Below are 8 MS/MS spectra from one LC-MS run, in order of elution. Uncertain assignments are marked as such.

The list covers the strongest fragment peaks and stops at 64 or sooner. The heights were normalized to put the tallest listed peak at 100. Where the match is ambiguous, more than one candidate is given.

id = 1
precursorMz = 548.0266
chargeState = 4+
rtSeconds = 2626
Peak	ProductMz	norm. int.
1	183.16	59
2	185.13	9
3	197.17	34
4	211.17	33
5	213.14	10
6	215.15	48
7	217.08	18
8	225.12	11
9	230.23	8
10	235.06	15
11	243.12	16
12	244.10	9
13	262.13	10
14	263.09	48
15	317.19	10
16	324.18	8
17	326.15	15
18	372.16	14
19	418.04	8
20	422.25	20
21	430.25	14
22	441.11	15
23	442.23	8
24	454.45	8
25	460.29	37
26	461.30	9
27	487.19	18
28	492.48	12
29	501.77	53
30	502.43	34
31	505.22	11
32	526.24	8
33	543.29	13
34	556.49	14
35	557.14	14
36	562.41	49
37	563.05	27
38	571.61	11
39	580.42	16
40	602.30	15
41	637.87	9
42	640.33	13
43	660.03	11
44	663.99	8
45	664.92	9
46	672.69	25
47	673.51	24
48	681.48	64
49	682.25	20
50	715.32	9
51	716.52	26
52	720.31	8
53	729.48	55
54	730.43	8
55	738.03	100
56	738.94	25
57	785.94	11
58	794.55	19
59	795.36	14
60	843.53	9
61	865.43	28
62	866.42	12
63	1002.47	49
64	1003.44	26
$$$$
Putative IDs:
  ELFDPIISDR(+0.98)HGGYKPTDK	80%
  other	20%
What each peak is:
- 215.15: a2
- 225.12: b2-H2O
- 243.12: b2
- 262.13: y2
- 372.16: b3-H2O
- 460.29: y4
- 461.30: y4 M+1
- 487.19: b4-H2O
- 501.77: y9^2
- 505.22: b4
- 562.41: y15^3
- 580.42: y10^2
- 602.30: b5
- 637.87: y11^2
- 681.48: y12^2
- 715.32: b6
- 720.31: b13^2
- 738.03: y13^2
- 794.55: y14^2
- 865.43: y8 or b15^2
- 1002.47: y9
- 1003.44: y9 M+1

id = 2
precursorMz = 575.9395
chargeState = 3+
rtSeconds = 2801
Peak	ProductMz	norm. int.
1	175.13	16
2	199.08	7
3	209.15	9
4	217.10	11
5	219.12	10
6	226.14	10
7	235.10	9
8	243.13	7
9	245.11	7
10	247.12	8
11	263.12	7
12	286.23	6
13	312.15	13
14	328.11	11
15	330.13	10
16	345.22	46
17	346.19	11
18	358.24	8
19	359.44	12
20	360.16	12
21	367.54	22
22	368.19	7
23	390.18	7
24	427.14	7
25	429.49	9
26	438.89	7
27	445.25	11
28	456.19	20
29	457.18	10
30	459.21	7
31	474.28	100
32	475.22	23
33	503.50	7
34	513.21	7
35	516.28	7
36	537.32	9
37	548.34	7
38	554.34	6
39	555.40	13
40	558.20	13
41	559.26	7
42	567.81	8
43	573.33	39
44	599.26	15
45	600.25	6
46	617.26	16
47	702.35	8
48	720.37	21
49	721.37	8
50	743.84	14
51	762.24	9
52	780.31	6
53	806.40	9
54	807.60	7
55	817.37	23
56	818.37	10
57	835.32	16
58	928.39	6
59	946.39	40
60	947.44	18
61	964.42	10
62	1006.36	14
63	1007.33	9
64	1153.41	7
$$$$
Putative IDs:
  NKDTGTYE(-18.01)DFVEGLR	50%
  NKDTGTYED(-18.01)FVEGLR	35%
  other	15%
The fragments leave the site open.
What each peak is, taking the likeliest candidate:
- 175.13: y1
- 226.14: b2-NH3
- 243.13: b2
- 328.11: y3-NH3
- 330.13: a3
- 345.22: y3
- 358.24: b3
- 456.19: y4-H2O
- 459.21: b4
- 474.28: y4
- 475.22: y4 M+1
- 516.28: b5
- 555.40: y9^2
- 573.33: y5
- 599.26: b6-H2O
- 617.26: b6
- 702.35: y6-H2O
- 720.37: y6
- 721.37: y6 M+1
- 780.31: b7
- 806.40: y14^2
- 817.37: y7-H2O
- 818.37: y7-H2O M+1
- 835.32: y7
- 928.39: y8-H2O
- 946.39: y8
- 947.44: y8 M+1
- 1006.36: b9
- 1007.33: b9 M+1
- 1153.41: b10

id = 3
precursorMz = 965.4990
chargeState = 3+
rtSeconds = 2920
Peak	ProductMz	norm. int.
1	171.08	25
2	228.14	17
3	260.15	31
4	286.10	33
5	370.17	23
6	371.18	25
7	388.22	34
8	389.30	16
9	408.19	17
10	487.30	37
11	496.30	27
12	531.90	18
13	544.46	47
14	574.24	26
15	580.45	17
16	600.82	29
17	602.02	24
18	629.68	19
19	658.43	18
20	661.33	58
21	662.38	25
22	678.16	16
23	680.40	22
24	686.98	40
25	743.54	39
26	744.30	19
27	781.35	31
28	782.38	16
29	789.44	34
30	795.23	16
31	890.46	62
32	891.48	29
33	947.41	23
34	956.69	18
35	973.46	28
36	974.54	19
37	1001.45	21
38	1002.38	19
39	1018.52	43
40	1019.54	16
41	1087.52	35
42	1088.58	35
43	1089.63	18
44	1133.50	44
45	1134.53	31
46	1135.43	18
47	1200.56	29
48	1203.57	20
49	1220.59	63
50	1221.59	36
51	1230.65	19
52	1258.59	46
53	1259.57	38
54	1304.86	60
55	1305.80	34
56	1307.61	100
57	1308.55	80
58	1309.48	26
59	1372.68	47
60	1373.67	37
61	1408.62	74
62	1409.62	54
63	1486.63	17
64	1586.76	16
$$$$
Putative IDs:
  VADPIERPSPPVNLTSSDQTQSSVQLK with an M+1 precursor	55%
  VADPIERPSPPVNLTSSDQ(+0.98)TQSSVQLK	25%
  other	20%
What each peak is, taking the likeliest candidate:
- 171.08: b2
- 260.15: y2
- 286.10: b3
- 370.17: y3-H2O
- 371.18: y3-NH3
- 388.22: y3
- 487.30: y4
- 496.30: b5
- 531.90: b10^2
- 574.24: y5
- 580.45: b11^2
- 629.68: b12^2
- 661.33: y6
- 662.38: y6 M+1
- 686.98: b13^2
- 743.54: b14^2
- 781.35: b7
- 782.38: b7 M+1
- 789.44: y7
- 890.46: y8
- 891.48: y8 M+1
- 947.41: b9-H2O
- 1001.45: y9-NH3
- 1018.52: y9
- 1019.54: y9 M+1
- 1133.50: y10
- 1134.53: y10 M+1
- 1203.57: y11-NH3
- 1220.59: y11
- 1221.59: y11 M+1
- 1230.65: a12
- 1258.59: b12
- 1259.57: b12 M+1
- 1304.86: y24^2
- 1307.61: y12
- 1308.55: y12 M+1
- 1372.68: b13
- 1373.67: b13 M+1
- 1408.62: y13
- 1409.62: y13 M+1
- 1586.76: b15

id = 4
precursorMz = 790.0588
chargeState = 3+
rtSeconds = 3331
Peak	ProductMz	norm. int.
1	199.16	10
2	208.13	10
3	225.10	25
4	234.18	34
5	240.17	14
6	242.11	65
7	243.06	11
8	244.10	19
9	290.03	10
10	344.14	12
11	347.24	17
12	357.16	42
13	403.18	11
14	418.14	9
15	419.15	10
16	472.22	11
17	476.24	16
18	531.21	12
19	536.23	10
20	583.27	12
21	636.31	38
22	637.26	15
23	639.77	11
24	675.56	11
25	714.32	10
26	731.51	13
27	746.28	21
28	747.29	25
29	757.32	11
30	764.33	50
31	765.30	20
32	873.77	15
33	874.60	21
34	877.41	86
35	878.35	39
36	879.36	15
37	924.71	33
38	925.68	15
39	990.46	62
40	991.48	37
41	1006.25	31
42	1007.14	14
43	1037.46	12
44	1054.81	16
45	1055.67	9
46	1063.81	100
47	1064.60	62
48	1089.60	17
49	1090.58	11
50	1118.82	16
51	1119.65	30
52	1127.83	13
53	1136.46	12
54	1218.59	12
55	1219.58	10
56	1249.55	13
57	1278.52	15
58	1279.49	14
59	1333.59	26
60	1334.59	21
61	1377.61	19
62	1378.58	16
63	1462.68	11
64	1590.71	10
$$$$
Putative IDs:
  LQDYTGVEKDEVILQC(+57.02)EISK with an M+1 precursor	35%
  LQDYTGVEKDEVILQ(+0.98)C(+57.02)EISK	35%
  other	30%
The extra dalton could be deamidation or an isotope peak.
What each peak is, taking the likeliest candidate:
- 225.10: b2-NH3
- 234.18: y2
- 242.11: b2
- 347.24: y3
- 357.16: b3
- 476.24: y4
- 531.21: y13^3
- 583.27: y15^3
- 636.31: y5
- 637.26: y5 M+1
- 639.77: b11^2
- 731.51: y12^2
- 747.29: y6-NH3
- 764.33: y6
- 765.30: y6 M+1
- 877.41: y7
- 878.35: y7 M+1
- 924.71: y16^2
- 990.46: y8
- 991.48: y8 M+1
- 1006.25: y17^2
- 1063.81: y18^2
- 1089.60: y9
- 1090.58: y9 M+1
- 1127.83: y19^2
- 1218.59: y10
- 1219.58: y10 M+1
- 1278.52: b11
- 1279.49: b11 M+1
- 1333.59: y11
- 1334.59: y11 M+1
- 1377.61: b12
- 1378.58: b12 M+1
- 1590.71: y13

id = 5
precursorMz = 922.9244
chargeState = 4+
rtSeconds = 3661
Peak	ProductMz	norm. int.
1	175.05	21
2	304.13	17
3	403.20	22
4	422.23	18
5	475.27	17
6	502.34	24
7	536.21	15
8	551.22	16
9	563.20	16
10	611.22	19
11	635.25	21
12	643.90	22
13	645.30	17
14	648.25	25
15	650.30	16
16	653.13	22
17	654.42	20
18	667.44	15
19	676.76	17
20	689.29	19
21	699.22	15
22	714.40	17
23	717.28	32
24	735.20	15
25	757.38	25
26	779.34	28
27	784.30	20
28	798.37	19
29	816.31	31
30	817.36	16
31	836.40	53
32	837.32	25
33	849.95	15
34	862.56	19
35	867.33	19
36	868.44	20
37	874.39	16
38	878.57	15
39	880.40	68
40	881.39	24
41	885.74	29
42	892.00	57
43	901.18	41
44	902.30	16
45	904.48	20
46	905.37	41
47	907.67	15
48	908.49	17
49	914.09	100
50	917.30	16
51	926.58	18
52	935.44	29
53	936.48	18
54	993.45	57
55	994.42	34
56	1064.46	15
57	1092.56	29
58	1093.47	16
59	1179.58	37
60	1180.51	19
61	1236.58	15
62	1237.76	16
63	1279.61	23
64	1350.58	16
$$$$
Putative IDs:
  THTLTVMTEEQEDEGVYTC(+57.02)IATNEVGEVETSSK with an M+1 precursor	85%
  other	15%
What each peak is:
- 304.13: y3-NH3
- 422.23: y4
- 551.22: y5
- 635.25: b6-H2O
- 650.30: y6
- 779.34: y7
- 784.30: b7
- 836.40: y8
- 837.32: y8 M+1
- 867.33: b8-H2O
- 892.00: b16-H2O^2
- 901.18: b16^2
- 935.44: y9
- 936.48: y9 M+1
- 1064.46: y10
- 1279.61: y12
- 1350.58: y13

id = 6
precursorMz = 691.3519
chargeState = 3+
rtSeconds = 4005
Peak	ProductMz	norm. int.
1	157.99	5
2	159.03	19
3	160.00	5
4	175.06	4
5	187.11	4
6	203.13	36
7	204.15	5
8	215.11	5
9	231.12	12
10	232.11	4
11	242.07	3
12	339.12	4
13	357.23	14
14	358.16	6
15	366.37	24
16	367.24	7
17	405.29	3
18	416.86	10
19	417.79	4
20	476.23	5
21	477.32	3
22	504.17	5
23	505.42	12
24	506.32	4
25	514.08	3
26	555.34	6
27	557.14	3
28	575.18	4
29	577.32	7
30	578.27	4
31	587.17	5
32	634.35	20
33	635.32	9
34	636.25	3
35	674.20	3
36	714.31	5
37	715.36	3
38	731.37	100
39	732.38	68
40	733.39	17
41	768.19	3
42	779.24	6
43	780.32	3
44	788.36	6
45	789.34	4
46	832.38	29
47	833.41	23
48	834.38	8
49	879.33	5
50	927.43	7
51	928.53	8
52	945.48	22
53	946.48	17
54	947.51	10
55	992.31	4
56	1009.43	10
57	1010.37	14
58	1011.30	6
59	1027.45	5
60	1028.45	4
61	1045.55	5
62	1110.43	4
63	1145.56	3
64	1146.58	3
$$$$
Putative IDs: no reliable match

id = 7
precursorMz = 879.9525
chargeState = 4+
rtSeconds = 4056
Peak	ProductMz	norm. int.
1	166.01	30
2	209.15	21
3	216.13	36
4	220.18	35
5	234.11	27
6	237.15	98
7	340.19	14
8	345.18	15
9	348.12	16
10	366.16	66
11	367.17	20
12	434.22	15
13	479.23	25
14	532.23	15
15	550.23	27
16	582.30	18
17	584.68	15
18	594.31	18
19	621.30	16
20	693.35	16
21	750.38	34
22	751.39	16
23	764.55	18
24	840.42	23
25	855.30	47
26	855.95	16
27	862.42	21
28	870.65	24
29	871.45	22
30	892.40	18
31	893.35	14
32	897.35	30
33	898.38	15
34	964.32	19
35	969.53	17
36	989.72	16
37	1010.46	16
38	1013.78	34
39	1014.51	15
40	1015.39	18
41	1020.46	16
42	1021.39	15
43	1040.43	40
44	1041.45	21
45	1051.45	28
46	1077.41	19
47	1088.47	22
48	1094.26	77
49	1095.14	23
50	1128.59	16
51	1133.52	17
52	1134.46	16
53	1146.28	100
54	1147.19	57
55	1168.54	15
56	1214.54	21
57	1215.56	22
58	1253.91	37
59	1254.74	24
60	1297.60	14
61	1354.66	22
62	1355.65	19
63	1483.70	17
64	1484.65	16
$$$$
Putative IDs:
  VHELAAEFISKPQN(+0.98)LEILEGEKAEFVC(+57.02)SISK	45%
  VHELAAEFISKPQ(+0.98)NLEILEGEKAEFVC(+57.02)SISK	35%
  VHELAAEFISKPQNLEILEGEKAEFVC(+57.02)SISK with an M+1 precursor	5%
  other	15%
What each peak is, taking the likeliest candidate:
- 209.15: a2
- 216.13: y2-H2O
- 234.11: y2
- 237.15: b2
- 348.12: b3-H2O
- 366.16: b3
- 367.17: b3 M+1
- 434.22: y4
- 479.23: b4
- 532.23: b5-H2O
- 550.23: b5
- 594.31: y5
- 621.30: b6
- 693.35: y6
- 750.38: b7
- 751.39: b7 M+1
- 840.42: y7
- 855.30: y15^2
- 897.35: b8
- 898.38: b8 M+1
- 969.53: y8
- 1010.46: b9
- 1013.78: y27^3
- 1040.43: y9
- 1041.45: y9 M+1
- 1094.26: y29^3
- 1146.28: y20^2
- 1168.54: y10
- 1253.91: y22^2
- 1297.60: y11
- 1354.66: y12
- 1355.65: y12 M+1
- 1483.70: y13
- 1484.65: y13 M+1

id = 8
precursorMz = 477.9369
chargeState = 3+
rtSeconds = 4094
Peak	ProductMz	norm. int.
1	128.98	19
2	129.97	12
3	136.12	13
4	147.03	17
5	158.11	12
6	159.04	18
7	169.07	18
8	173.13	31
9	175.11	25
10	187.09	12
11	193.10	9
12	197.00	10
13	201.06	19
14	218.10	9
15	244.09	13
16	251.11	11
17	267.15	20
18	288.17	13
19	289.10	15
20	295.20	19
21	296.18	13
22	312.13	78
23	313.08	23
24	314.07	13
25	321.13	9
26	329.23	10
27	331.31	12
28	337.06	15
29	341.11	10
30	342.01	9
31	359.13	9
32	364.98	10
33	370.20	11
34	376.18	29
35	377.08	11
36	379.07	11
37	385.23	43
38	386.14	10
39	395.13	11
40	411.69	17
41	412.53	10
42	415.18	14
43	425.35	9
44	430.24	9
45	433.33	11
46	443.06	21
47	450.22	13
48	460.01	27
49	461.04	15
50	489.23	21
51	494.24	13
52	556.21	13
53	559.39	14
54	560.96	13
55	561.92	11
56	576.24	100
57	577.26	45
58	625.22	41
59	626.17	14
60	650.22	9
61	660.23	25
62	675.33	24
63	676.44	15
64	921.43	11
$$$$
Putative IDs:
  ISIPVDMVSISAAK with an M+1 precursor	99%
What each peak is:
- 147.03: y1
- 173.13: a2
- 201.06: b2
- 218.10: y2
- 289.10: y3
- 359.13: y4-NH3
- 376.18: y4
- 377.08: y4 M+1
- 489.23: y5
- 559.39: y11^2
- 576.24: y6
- 577.26: y6 M+1
- 625.22: b6
- 626.17: b6 M+1
- 675.33: y7
- 921.43: y9

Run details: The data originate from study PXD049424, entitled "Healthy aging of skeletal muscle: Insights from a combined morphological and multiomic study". The biological material was derived from Homo sapiens. Sample conditions: material: skeletal muscle biopsy; clinical group: healthy (no neuromuscular disorder); extract: whole tissue protein lysate, tryptic digest. Protease used: trypsin. Run on Orbitrap Fusion Lumos, fragmented with HCD. MS2 resolution: low (0.5 m/z tolerance).